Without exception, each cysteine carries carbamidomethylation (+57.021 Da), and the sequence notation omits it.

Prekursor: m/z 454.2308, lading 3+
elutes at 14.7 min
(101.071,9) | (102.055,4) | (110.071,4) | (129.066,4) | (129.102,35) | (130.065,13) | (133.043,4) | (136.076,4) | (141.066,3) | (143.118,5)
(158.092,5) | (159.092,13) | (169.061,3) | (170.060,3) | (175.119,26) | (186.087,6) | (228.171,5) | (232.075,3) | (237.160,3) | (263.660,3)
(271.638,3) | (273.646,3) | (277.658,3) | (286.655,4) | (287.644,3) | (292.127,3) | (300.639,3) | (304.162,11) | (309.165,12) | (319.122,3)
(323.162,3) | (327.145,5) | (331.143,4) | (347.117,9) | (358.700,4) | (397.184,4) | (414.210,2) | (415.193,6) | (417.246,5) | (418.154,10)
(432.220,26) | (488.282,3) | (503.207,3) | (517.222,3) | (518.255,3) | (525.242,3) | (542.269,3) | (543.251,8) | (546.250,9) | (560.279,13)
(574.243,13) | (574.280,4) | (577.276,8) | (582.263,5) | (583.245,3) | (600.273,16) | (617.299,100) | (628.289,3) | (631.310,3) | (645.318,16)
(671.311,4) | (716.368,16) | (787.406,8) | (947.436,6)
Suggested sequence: VKWCAVGQQER (99%)
PTMs: only the fixed ones
Share of listed intensity explained: 69%
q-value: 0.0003
Organism: Mus musculus
Peak annotations: imm Q 101.071; imm E 102.055; imm C(cam) 133.043; y1-NH3 158.092; imm W 159.092; y1 175.119; internal GQ 186.087; b2 228.171; internal CA 232.075; y4-H2O++ 271.638; b4++ 287.644; y5-NH3++ 300.639; y2 304.162; internal WC-CO 319.122; b5++ 323.162; internal CAV 331.143; internal WC 347.117; y3-H2O 414.210; y3-NH3 415.193; internal WCA 418.154; y3 432.220; internal WCAV 517.222; y4-H2O 542.269; y4-NH3 543.251; internal KWCA 546.250; y4 560.279; b4 574.280; y5-NH3 600.273; y5 617.299; b5-NH3 628.289; y10++ 631.310; b5 645.318; y6 716.368; y7 787.406; y8 947.436

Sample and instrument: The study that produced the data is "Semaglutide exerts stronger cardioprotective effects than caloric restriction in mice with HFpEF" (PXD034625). The sample was sourced from Mus musculus. Recorded for this sample: material: blood plasma. Proteolysis was carried out with trypsin. Fragmentation method: HCD.